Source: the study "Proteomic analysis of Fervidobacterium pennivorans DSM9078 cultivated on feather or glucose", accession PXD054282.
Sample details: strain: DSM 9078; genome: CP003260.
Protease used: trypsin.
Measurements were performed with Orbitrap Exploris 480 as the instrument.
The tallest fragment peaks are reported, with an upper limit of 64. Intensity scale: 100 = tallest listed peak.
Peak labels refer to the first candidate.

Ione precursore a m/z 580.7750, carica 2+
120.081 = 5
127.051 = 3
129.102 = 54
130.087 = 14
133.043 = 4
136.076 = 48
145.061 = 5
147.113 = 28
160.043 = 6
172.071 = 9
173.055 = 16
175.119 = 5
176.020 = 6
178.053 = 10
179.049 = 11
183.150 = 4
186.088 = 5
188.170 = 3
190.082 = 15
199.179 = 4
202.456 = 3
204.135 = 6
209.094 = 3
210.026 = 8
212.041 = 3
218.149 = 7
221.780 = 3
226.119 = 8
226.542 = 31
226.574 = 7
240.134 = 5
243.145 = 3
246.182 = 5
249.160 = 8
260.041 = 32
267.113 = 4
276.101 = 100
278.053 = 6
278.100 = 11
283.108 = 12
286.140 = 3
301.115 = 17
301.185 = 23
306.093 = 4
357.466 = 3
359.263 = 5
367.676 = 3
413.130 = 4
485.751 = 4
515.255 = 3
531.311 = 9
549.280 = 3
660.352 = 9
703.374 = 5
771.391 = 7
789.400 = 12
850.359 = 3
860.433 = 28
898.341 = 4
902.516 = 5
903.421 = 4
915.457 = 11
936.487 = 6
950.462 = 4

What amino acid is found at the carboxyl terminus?
That is lysine (K).

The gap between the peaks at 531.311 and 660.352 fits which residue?
The match is glutamate (E): gap 129.041, residue mass 129.043.

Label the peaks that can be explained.
ion	m/z
y(1)	147.113
y(2)	246.182
y(3)	359.263
y(5)	531.311
y(6)	660.352
y(7)	789.400
y(8)	860.433
b(2)	173.055
b(3)	301.115
y(1)-18	129.102
y(1)-17	130.087
y(7)-18	771.391
y(9)-18(2+)	485.751
b(3)-18	283.108
b(9)-17	898.341
a(2)	145.061
int. GDL	286.140

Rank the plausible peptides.
1) DGQAEEGDLVK 99%